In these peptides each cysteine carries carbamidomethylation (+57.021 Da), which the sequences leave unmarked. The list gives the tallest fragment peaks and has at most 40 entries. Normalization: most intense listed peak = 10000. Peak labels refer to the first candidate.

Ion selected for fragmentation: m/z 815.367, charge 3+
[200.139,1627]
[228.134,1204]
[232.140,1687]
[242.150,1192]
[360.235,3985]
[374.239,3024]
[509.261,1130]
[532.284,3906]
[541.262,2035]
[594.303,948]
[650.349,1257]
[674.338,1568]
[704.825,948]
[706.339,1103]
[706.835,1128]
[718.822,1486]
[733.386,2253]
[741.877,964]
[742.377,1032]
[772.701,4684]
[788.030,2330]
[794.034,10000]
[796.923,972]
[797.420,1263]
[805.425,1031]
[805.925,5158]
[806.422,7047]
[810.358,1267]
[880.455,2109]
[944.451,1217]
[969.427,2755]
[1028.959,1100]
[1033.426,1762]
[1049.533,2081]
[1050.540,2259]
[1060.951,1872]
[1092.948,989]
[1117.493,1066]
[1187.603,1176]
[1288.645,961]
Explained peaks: b2 = 242.150 | y4 = 374.239 | y9-CH4SO++ = 509.261 | y9++ = 541.262 | y6 = 650.349 | y12-CH4SO++ = 674.338 | y12++ = 706.339 | y12++ isotope = 706.835 | y7-CH4SO = 733.386 | precursor-CH4SO+++ = 794.034 | y8-CH4SO = 880.455 | y8 = 944.451 | b8-CH4SO = 969.427 | b8 = 1033.426 | b18++ = 1092.948
Best candidate: LQDM(+15.99)REEDKSDHFM(+15.99)FEGGIK
Confidence: 90%
Modifications: oxidation on M4 and oxidation on M14 | Formula: C103H158N28O37S2 | Bond coverage: 7 of 19 | Protein: DNA gyrase subunit B (gyrB, B6EP49) | Residues: 204-223 | Species: Aliivibrio salmonicida | Neutral mass: 2443.079 Da | Order not shown by the fragments: L1-Q2, D3-D8, K9-D11, F13-M14, F15-E16, I19-K20

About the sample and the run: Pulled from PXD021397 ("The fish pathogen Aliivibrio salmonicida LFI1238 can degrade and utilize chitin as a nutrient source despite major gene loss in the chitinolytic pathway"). The sample was sourced from Aliivibrio salmonicida LFI1238. Sample details: strain: LFI1238; medium: minimal medium with 1% beta-chitin as sole carbon source; time: mid-exponential phase. Protease used: trypsin. Tandem mass spectra were obtained on Q Exactive by means of HCD fragmentation.